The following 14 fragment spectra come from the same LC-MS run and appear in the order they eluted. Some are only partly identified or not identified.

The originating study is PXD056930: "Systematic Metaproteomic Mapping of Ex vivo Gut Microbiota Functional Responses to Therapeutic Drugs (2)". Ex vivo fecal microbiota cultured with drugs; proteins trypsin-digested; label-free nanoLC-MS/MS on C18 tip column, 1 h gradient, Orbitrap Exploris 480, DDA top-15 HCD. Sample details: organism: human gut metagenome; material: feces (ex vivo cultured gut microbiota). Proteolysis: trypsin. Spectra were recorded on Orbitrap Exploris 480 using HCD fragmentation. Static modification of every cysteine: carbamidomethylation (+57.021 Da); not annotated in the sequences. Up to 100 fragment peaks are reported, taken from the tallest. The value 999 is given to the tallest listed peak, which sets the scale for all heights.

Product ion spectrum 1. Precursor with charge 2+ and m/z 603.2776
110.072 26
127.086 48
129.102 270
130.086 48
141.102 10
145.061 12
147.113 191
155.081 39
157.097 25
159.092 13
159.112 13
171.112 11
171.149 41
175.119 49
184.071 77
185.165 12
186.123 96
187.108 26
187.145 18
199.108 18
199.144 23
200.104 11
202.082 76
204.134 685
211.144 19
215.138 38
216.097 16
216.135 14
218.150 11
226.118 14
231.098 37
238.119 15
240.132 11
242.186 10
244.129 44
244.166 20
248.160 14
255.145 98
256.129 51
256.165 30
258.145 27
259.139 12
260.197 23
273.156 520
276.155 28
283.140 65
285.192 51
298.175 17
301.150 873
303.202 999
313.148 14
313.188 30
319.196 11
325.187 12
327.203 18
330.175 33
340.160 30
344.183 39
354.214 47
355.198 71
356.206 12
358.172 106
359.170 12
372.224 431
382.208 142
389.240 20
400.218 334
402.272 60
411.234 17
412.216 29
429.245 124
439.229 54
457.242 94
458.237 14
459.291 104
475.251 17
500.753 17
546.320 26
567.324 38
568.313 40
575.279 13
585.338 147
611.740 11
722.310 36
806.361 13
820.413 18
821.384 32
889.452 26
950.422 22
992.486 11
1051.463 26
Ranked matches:
#1 GPTEVCDQATK (confidence 0.85)
#2 something unlisted (confidence 0.15)
Elemental formula: C48H80N14O20S | Mass error: +1.0 ppm | Backbone bonds with an ion: 7 of 10 | Measured neutral mass: 1204.541 Da | Termini: one end was not made by the enzyme
Peak annotations: y1 = 147.113 | y2 = 248.160 | y3 = 319.196 | y6 = 722.310 | y7 = 821.384 | y8 = 950.422 | y9 = 1051.463 | b2 = 155.081 | b3 = 256.129 | y1-H2O = 129.102 | y1-NH3 = 130.086 | y4-H2O = 429.245 | b3-H2O = 238.119 | a2 = 127.086

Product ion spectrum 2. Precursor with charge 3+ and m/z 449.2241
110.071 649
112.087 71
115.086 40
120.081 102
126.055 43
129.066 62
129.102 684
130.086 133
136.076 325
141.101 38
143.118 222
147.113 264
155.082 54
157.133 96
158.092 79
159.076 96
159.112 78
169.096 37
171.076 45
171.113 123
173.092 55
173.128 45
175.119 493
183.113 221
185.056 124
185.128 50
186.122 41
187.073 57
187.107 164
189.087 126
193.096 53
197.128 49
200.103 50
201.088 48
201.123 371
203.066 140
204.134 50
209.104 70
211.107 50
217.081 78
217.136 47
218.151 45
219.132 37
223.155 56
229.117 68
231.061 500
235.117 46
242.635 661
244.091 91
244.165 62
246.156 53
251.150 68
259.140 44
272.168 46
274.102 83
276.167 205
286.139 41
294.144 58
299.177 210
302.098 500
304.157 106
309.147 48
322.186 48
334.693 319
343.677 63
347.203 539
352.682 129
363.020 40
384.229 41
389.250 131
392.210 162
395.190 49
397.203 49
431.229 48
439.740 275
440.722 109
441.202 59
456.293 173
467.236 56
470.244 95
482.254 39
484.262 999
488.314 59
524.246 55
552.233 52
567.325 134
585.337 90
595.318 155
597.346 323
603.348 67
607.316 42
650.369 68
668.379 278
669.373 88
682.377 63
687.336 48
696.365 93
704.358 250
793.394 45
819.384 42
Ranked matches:
#1 VAGDLADPHGTHR (confidence 0.75)
#2 something unlisted (confidence 0.25)
Measured neutral mass: 1344.650 Da
Peak annotations: y1 = 175.119 | y4 = 470.244 | y5^2 = 304.157 | y6 = 704.358 | y6^2 = 352.682 | y7 = 819.384 | b2 = 171.113 | y1-NH3 = 158.092 | y6-NH3 = 687.336 | y6-H2O^2 = 343.677 | a2 = 143.118 | immonium H = 110.071 | immonium R-NH3 = 112.087

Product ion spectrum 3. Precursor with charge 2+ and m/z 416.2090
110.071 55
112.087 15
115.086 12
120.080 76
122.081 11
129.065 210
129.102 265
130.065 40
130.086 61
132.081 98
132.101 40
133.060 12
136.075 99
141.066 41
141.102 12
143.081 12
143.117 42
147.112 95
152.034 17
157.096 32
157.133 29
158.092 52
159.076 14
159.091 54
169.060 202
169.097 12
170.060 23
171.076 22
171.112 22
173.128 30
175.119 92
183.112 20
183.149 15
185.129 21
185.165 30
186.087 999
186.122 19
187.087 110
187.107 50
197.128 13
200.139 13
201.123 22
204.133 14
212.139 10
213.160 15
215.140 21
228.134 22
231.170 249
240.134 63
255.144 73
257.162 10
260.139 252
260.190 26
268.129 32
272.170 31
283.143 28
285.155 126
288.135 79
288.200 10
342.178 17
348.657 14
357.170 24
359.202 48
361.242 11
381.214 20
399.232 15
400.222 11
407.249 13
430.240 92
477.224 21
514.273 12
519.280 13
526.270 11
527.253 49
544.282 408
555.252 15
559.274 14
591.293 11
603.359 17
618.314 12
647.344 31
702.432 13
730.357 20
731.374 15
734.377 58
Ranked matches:
#1 TWNASPR (confidence 0.99)
Elemental formula: C36H54N12O11 | Mass error: -0.1 ppm | Backbone bonds with an ion: 6 of 6 | Measured neutral mass: 830.403 Da | Termini: one end was not made by the enzyme
Peak annotations: y1 = 175.119 | y2 = 272.170 | y3 = 359.202 | y4 = 430.240 | y5 = 544.282 | y6 = 730.357 | b2 = 288.135 | y1-NH3 = 158.092 | y2-NH3 = 255.144 | y3-NH3 = 342.178 | y5-H2O = 526.270 | y5-NH3 = 527.253 | y6-NH3^2 = 357.170 | a2 = 260.139 | immonium R-NH3 = 112.087 | immonium W = 159.091

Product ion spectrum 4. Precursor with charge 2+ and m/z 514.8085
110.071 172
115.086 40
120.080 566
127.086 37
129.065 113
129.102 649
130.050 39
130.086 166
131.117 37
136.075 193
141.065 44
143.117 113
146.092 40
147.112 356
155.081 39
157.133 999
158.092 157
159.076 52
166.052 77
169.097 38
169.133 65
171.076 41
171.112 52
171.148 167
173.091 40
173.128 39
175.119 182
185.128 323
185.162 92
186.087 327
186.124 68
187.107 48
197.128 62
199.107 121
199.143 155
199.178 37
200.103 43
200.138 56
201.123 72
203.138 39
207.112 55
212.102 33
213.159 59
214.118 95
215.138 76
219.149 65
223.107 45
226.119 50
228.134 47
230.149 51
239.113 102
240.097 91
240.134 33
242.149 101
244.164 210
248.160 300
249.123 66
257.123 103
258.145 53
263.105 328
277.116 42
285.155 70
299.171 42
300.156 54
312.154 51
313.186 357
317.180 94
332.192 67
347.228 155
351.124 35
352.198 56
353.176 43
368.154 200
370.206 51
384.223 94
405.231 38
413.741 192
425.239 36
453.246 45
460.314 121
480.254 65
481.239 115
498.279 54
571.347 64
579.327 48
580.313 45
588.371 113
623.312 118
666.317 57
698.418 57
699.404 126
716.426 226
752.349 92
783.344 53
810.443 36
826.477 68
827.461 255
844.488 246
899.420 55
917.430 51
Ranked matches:
#1 ALQQQLVTK (confidence 0.99)
Elemental formula: C45H81N13O14 | Mass error: -0.1 ppm | Backbone bonds with an ion: 7 of 8 | Measured neutral mass: 1027.602 Da | Termini: one end was not made by the enzyme
Peak annotations: y1 = 147.112 | y2 = 248.160 | y3 = 347.228 | y4 = 460.314 | y5 = 588.371 | y6 = 716.426 | y7 = 844.488 | b2 = 185.128 | b3 = 313.186 | y1-H2O = 129.102 | y1-NH3 = 130.086 | y2-H2O = 230.149 | y5-NH3 = 571.347 | y6-H2O = 698.418 | y6-NH3 = 699.404 | y7-H2O = 826.477 | y7-NH3 = 827.461 | y7-H2O^2 = 413.741 | a2 = 157.133 | int(LQQ) = 370.206

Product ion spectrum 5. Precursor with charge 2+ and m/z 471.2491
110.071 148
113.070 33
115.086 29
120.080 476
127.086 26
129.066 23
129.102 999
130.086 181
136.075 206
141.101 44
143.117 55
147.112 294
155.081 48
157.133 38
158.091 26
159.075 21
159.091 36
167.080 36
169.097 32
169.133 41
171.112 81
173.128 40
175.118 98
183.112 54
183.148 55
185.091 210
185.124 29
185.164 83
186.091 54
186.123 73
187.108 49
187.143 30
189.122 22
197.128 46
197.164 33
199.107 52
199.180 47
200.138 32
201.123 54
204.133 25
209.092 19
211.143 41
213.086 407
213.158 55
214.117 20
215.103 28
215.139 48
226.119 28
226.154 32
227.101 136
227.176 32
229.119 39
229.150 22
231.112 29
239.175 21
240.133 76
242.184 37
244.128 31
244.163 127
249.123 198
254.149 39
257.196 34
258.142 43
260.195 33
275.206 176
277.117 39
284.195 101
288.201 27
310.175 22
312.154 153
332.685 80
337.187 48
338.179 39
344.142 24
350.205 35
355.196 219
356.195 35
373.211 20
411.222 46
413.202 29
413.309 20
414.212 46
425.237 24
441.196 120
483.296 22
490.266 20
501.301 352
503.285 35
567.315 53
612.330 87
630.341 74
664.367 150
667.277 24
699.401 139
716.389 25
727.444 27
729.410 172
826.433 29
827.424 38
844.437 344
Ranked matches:
#1 PDVEPEKK (confidence 0.99)
Elemental formula: C41H68N10O15 | Mass error: -3.1 ppm | Backbone bonds with an ion: 6 of 7 | Measured neutral mass: 940.484 Da | Termini: one end was not made by the enzyme
Peak annotations: y1 = 147.112 | y2 = 275.206 | y4 = 501.301 | y5 = 630.341 | y6 = 729.410 | y7 = 844.437 | b2 = 213.086 | b3 = 312.154 | b4 = 441.196 | y1-H2O = 129.102 | y1-NH3 = 130.086 | y2-H2O = 257.196 | y5-H2O = 612.330 | y7-H2O = 826.433 | y7-NH3^2 = 414.212 | a2 = 185.091 | a4 = 413.202 | int(PEK-H2O) = 337.187 | int(DVE) = 344.142 | int(PEK) = 355.196

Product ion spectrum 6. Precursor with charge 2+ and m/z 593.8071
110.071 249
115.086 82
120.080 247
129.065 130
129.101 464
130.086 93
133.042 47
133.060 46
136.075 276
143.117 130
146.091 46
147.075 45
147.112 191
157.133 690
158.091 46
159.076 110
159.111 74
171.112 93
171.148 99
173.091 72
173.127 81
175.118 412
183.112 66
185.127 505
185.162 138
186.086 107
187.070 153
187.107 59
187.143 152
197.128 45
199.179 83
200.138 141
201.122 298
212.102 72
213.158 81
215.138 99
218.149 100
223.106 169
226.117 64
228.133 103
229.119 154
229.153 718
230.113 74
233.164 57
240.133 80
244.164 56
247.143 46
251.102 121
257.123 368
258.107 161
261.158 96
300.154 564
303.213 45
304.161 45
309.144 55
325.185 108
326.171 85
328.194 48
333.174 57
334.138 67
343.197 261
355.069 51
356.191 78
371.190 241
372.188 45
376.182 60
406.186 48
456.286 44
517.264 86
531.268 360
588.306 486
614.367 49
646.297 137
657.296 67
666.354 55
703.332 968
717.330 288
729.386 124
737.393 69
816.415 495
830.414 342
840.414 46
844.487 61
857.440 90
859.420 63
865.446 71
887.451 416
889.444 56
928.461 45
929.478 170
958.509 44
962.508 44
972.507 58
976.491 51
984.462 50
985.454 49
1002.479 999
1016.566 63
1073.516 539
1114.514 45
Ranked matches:
#1 AGQVLADGPAMR as its M+1 isotope (confidence 0.90)
Elemental formula: C49H84N16O16S | Backbone bonds with an ion: 7 of 11 | Measured neutral mass: 1185.600 Da (M+1 peak)
Peak annotations: y1 = 175.118 | y5 = 531.268 | y6 = 646.297 | y7 = 717.330 | y8 = 830.414 | y9 = 929.478 | b2 = 129.065 | b3 = 257.123 | b4 = 356.191 | y1-NH3 = 158.091 | a4 = 328.194

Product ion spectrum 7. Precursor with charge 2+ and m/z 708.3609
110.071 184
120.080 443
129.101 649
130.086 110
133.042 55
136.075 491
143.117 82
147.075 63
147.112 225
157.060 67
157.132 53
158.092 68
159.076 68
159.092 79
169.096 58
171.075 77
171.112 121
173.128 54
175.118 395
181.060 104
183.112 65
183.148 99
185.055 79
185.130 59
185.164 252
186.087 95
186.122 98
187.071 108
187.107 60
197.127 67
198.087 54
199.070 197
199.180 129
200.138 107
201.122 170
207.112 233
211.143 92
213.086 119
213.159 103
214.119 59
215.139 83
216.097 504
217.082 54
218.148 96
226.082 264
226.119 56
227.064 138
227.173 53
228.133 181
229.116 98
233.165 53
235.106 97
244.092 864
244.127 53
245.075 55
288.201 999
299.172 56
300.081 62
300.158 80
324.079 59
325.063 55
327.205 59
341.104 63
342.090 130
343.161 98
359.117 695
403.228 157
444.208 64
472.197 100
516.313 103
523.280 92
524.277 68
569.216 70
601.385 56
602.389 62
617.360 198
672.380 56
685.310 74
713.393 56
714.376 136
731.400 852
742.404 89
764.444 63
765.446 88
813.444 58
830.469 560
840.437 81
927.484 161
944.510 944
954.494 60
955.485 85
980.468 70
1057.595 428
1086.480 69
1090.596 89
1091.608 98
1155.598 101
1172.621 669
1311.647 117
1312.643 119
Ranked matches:
#1 N(deam)IDQGGVRIEGEK (confidence 0.50)
#2 NIDQ(deam)GGVRIEGEK (confidence 0.50)
The fragments leave the site open.
Measured neutral mass: 1414.707 Da
Peak annotations for the leading candidate: y1 = 147.112 | y6 = 731.400 | y7 = 830.469 | y9 = 944.510 | b2 = 229.116 | b4 = 472.197 | b7 = 685.310 | b9 = 954.494 | y1-H2O = 129.101 | y1-NH3 = 130.086 | y4-H2O = 444.208 | y6-H2O = 713.393 | y6-NH3 = 714.376 | y7-NH3 = 813.444 | y9-NH3 = 927.484 | b6-NH3 = 569.216 | a2 = 201.122 | int(GGV) = 214.119

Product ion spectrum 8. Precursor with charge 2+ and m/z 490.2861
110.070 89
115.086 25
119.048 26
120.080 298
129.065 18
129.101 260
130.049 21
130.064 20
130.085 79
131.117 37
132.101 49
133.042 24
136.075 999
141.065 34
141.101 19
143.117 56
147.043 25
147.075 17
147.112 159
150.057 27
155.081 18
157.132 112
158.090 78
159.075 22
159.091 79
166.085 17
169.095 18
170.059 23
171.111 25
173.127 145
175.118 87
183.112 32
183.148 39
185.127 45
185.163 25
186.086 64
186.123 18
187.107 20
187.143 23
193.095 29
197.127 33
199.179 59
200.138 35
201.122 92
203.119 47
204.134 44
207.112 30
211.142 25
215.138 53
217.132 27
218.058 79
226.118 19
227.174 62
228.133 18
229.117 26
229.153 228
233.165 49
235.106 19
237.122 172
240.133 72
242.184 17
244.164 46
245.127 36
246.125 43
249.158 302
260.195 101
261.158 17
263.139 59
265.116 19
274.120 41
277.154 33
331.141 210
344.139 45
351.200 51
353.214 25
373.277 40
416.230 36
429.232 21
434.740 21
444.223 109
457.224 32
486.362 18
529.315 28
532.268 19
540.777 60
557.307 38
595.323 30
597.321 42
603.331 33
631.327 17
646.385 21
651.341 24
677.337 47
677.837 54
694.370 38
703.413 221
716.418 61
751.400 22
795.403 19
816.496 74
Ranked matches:
#1 YLGCLIIK (confidence 0.98)
Elemental formula: C46H78N10O11S | Mass error: +0.4 ppm | Backbone bonds with an ion: 7 of 7 | Measured neutral mass: 978.558 Da | Termini: one end was not made by the enzyme
Peak annotations: y1 = 147.112 | y2 = 260.195 | y3 = 373.277 | y4 = 486.362 | y5 = 646.385 | y6 = 703.413 | y7 = 816.496 | b2 = 277.154 | y1-H2O = 129.101 | y1-NH3 = 130.085 | y2-H2O = 242.184 | a2 = 249.158 | int(LGC) = 331.141 | int(LGCL) = 444.223 | immonium C(cam) = 133.042 | immonium Y = 136.075

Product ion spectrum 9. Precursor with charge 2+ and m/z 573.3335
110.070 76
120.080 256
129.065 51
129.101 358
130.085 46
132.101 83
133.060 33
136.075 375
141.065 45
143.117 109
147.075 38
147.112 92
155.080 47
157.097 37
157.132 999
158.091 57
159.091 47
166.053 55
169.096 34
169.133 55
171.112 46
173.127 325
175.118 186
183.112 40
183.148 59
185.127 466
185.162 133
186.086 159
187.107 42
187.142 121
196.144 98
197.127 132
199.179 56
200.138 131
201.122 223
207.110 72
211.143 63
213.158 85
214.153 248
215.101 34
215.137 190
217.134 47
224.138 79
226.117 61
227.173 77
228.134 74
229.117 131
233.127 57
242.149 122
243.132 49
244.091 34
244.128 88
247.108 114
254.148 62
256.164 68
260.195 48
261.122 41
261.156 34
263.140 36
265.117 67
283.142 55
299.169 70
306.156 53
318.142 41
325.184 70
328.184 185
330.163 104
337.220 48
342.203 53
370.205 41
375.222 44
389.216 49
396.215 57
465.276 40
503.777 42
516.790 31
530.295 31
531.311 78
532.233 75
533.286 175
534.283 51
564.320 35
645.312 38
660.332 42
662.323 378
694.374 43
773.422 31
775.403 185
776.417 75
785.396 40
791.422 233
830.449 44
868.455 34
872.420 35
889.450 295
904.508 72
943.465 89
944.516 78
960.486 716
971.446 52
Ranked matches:
#1 QILPYGVDKL (confidence 0.90)
Elemental formula: C54H88N12O15 | Mass error: +2.8 ppm | Backbone bonds with an ion: 7 of 9 | Measured neutral mass: 1144.652 Da | Termini: one end was not made by the enzyme
Peak annotations: y1 = 132.101 | y2 = 260.195 | y3 = 375.222 | y5 = 531.311 | y6 = 694.374 | y7 = 791.422 | y7^2 = 396.215 | y8 = 904.508 | b2 = 242.149 | y7-H2O = 773.422 | b2-H2O = 224.138 | b3-H2O = 337.220 | b8-H2O = 868.455 | a2 = 214.153 | parent-H2O^2 = 564.320 | immonium Y = 136.075

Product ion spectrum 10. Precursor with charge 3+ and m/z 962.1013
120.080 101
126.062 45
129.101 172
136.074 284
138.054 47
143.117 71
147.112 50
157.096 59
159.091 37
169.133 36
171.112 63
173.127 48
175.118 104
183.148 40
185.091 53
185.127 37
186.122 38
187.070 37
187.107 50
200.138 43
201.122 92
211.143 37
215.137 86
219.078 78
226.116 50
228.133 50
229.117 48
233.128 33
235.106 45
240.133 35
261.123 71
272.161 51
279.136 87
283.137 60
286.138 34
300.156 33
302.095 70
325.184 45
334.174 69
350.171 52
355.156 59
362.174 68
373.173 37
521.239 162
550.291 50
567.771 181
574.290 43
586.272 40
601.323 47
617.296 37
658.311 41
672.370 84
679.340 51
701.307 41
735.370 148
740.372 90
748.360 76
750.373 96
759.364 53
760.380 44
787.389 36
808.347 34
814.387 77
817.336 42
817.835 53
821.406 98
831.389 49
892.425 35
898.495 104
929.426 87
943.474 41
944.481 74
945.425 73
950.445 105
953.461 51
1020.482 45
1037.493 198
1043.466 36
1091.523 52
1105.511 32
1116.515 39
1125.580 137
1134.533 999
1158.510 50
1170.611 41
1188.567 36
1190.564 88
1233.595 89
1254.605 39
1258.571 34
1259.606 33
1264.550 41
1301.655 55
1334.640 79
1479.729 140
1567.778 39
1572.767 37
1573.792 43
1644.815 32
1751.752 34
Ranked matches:
#1 VGGKEDDLDGGNGN(deam)GYTVPSEAAEFVER as its M+1 isotope (confidence 0.50)
#2 VGGKEDDLDGGN(deam)GNGYTVPSEAAEFVER as its M+1 isotope (confidence 0.40)
Measured neutral mass: 2883.282 Da (M+1 peak)
Peak annotations for the leading candidate: y1 = 175.118 | y4 = 550.291 | y5 = 679.340 | y6 = 750.373 | y7 = 821.406 | y8 = 950.445 | y9 = 1037.493 | y10 = 1134.533 | y10^2 = 567.771 | y11 = 1233.595 | y11^2 = 617.296 | y12 = 1334.640 | b2 = 157.096 | b6 = 586.272 | b7 = 701.307 | b8 = 814.387 | b9 = 929.426 | b11 = 1043.466 | y9-NH3 = 1020.482 | y10-H2O = 1116.515 | y13-H2O = 1479.729 | y13-H2O^2 = 740.372 | b4-NH3 = 325.184 | b17-NH3^2 = 817.336 | b24-H2O^2 = 1158.510 | a2 = 129.101 | a3 = 186.122 | int(TV-CO) = 173.127 | int(PS) = 185.091 | int(TV) = 201.122 | int(DL) = 229.117 | int(LDG) = 286.138 | immonium F = 120.080 | immonium Y = 136.074 | b17-NH3^2 iso1 = 817.835

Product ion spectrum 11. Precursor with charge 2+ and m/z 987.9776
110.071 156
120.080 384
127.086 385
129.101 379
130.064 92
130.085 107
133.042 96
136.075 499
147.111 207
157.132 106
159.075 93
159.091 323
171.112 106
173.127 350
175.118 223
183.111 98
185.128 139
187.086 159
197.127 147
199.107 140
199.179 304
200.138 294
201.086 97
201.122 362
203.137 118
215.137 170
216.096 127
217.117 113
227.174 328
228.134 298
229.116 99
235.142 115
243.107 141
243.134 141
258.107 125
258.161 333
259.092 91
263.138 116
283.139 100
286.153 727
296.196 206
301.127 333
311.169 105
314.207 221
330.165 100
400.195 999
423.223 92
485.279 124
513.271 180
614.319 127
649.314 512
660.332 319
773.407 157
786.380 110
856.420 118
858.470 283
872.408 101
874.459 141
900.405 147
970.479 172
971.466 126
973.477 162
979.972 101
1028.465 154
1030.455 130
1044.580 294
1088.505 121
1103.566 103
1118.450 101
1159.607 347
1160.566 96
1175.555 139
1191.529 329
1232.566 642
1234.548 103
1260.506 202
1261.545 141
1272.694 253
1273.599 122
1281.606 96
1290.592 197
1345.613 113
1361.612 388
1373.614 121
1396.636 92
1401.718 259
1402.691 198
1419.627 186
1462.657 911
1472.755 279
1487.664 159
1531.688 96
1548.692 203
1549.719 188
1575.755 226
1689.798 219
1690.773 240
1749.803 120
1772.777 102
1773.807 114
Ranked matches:
#1 VWNITEGSDDERIDAAIA (confidence 0.99)
Elemental formula: C84H131N23O32 | Mass error: +3.8 ppm | Backbone bonds with an ion: 10 of 17 | Measured neutral mass: 1973.941 Da | Termini: one end was not made by the enzyme
Peak annotations: y2 = 203.137 | y8 = 858.470 | y9 = 973.477 | y10 = 1088.505 | y11 = 1175.555 | y12 = 1232.566 | y13 = 1361.612 | y14 = 1462.657 | y15 = 1575.755 | y16 = 1689.798 | b2 = 286.153 | b3 = 400.195 | b4 = 513.271 | b5 = 614.319 | b16 = 1772.777 | y2-H2O = 185.128 | a2 = 258.161 | int(DAA) = 258.107 | immonium W = 159.091

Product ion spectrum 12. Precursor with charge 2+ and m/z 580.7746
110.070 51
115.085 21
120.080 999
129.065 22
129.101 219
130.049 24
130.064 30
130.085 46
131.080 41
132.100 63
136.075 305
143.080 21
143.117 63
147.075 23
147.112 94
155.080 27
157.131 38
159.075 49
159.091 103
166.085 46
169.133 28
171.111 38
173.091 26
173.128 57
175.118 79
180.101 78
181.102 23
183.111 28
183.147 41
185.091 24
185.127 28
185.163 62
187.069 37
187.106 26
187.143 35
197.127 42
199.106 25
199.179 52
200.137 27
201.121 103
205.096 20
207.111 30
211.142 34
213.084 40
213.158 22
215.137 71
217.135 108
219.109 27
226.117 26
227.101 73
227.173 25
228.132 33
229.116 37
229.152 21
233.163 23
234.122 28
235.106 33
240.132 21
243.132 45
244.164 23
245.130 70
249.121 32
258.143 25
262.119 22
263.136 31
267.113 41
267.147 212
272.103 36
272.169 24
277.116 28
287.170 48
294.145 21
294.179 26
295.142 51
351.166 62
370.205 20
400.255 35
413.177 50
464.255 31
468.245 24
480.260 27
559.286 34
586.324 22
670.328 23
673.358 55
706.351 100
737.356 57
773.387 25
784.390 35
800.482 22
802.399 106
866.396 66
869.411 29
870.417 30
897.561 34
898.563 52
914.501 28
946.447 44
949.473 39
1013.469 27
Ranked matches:
#1 FFESWLGM(ox)K (confidence 0.90)
Elemental formula: C56H77N11O14S | Mass error: -2.2 ppm | Backbone bonds with an ion: 7 of 8 | Measured neutral mass: 1159.535 Da | Termini: one end was not made by the enzyme
Peak annotations: y1 = 147.112 | y2 = 294.145 | y3 = 351.166 | y4 = 464.255 | y6 = 737.356 | y7 = 866.396 | y8 = 1013.469 | b2 = 295.142 | y1-H2O = 129.101 | y1-NH3 = 130.085 | y2-NH3 = 277.116 | y3-CH4SO = 287.170 | y5-CH4SO = 586.324 | y6-CH4SO = 673.358 | y7-CH4SO = 802.399 | y8-CH4SO = 949.473 | a2 = 267.147 | immonium F = 120.080 | immonium W = 159.091

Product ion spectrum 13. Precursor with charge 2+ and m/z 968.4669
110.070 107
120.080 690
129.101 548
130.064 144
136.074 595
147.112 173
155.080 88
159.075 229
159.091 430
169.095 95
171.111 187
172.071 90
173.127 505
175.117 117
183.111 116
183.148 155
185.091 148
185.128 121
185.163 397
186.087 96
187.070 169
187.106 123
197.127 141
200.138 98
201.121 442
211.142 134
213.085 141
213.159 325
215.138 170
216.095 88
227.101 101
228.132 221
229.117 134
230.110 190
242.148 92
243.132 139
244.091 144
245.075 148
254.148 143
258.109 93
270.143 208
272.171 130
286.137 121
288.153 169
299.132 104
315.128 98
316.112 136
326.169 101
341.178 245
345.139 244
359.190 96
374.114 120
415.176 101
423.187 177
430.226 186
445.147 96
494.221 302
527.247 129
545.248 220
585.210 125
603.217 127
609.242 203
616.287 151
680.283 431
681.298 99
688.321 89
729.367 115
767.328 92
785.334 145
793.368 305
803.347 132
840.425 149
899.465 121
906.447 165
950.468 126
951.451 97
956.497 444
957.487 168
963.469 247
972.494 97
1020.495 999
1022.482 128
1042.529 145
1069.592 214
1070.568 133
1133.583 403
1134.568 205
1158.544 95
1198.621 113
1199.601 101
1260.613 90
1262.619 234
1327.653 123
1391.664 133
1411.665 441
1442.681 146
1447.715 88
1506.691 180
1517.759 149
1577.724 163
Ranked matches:
#1 SISAADEEIGGLIADAM(ox)EK (confidence 0.99)
Elemental formula: C80H134N20O33S | Mass error: +2.6 ppm | Backbone bonds with an ion: 16 of 18 | Measured neutral mass: 1934.919 Da | Termini: one end was not made by the enzyme
Peak annotations: y1 = 147.112 | y3 = 423.187 | y4 = 494.221 | y5 = 609.242 | y6 = 680.283 | y7 = 793.368 | y8 = 906.447 | y9 = 963.469 | y10 = 1020.495 | y11 = 1133.583 | y12 = 1262.619 | y13 = 1391.664 | y14 = 1506.691 | y15 = 1577.724 | b2 = 201.121 | b3 = 288.153 | b4 = 359.190 | b5 = 430.226 | b6 = 545.248 | b8 = 803.347 | b14 = 1327.653 | b15 = 1442.681 | y1-H2O = 129.101 | y6-CH4SO = 616.287 | y7-CH4SO = 729.367 | y10-CH4SO = 956.497 | y12-CH4SO = 1198.621 | b2-H2O = 183.111 | b3-H2O = 270.143 | b4-H2O = 341.178 | b6-H2O = 527.247 | b8-H2O = 785.334 | a2 = 173.127 | int(IGG) = 228.132 | int(SAA) = 230.110 | int(AAD) = 258.109 | int(ADE) = 316.112 | int(SAAD) = 345.139 | int(DEE) = 374.114

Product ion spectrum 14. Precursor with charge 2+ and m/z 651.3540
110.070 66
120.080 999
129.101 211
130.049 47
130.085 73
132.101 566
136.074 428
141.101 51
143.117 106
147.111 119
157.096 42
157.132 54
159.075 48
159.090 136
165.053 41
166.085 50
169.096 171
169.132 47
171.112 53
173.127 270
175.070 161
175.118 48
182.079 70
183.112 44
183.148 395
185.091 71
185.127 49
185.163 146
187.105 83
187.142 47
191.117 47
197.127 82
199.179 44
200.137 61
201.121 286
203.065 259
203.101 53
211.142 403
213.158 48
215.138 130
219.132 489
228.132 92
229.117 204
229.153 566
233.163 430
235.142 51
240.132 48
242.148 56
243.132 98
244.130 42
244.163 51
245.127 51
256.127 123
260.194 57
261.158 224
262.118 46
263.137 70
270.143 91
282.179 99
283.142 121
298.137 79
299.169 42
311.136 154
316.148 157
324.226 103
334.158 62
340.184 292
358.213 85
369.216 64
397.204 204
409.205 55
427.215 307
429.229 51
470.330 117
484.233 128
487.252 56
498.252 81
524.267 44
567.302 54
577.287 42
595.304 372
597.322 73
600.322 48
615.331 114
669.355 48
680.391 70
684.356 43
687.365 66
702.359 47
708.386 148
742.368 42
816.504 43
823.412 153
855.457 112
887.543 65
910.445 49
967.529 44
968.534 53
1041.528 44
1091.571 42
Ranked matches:
#1 IFPIESPAIDSI (confidence 0.99)
Elemental formula: C61H96N12O19 | Mass error: +1.5 ppm | Backbone bonds with an ion: 8 of 11 | Measured neutral mass: 1300.693 Da | Termini: one end was not made by the enzyme
Peak annotations: y1 = 132.101 | y2 = 219.132 | y3 = 334.158 | y6 = 615.331 | y7 = 702.359 | y10 = 1041.528 | b2 = 261.158 | b3 = 358.213 | b6 = 687.365 | b8 = 855.457 | b9 = 968.534 | y2-H2O = 201.121 | y3-H2O = 316.148 | y4-H2O = 429.229 | y6-H2O = 597.322 | y7-H2O = 684.356 | b6-H2O = 669.355 | a2 = 233.163 | int(SPA) = 256.127 | int(PAI) = 282.179 | int(PIE) = 340.184 | int(PAID) = 397.204 | int(PIES) = 427.215 | int(PAIDS) = 484.233 | int(FPIE) = 487.252 | int(PIESP) = 524.267 | int(PIESPA) = 595.304 | immonium F = 120.080